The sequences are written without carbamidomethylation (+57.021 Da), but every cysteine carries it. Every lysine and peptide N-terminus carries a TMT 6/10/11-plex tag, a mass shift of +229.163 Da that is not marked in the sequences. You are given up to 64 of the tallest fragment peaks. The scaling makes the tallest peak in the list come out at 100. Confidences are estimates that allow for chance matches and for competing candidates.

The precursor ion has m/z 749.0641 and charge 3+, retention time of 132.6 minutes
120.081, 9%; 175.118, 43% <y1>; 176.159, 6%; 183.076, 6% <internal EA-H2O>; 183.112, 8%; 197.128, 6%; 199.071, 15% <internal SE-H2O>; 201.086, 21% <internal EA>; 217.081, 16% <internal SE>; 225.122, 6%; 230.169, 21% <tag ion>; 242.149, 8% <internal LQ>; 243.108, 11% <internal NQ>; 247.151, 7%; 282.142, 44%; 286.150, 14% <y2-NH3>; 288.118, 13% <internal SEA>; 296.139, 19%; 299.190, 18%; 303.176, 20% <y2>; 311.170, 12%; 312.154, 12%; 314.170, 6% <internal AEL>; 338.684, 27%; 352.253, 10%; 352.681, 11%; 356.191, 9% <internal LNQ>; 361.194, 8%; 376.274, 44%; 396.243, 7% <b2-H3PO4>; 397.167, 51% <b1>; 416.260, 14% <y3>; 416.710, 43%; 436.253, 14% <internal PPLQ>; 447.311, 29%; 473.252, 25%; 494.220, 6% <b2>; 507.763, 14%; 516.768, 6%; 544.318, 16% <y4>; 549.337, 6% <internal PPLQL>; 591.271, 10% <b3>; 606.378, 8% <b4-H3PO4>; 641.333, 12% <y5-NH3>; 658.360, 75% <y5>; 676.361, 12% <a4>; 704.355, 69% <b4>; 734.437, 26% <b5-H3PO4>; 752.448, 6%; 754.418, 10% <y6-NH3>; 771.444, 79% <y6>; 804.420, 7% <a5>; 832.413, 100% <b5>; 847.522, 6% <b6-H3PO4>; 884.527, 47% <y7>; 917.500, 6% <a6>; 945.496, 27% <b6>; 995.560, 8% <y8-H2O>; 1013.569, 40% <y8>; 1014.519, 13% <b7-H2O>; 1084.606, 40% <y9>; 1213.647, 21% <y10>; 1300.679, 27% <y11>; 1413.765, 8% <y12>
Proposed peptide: S(ph)PPLQLSEAELLNQLQR
Estimated probability: 0.99
PTMs: phosphorylation on S1; Formula: C92[13C]4H163N25[15N]O33P; Calculated mass: 2244.1718 Da; Mass error: -0.6 ppm; Share of listed intensity explained: 72%; Bond coverage: 16 of 16; From protein: Zinc finger protein 646 (ZNF646, O15015); Location: 930-946; Organism: Homo sapiens; Observed mass: 2244.170 Da; Order not fixed by the main ion series: none

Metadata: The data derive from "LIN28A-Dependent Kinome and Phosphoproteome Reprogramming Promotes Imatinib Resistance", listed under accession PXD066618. The biological material was derived from Homo sapiens. Experimental condition: material: cells; medium: IMDM with GlutaMAX and 10% fetal bovine serum; extract: pSer/pThr phosphopeptides (Ti4+-IMAC). Proteolysis: trypsin. Instrument: Q Exactive Plus; fragmentation: HCD.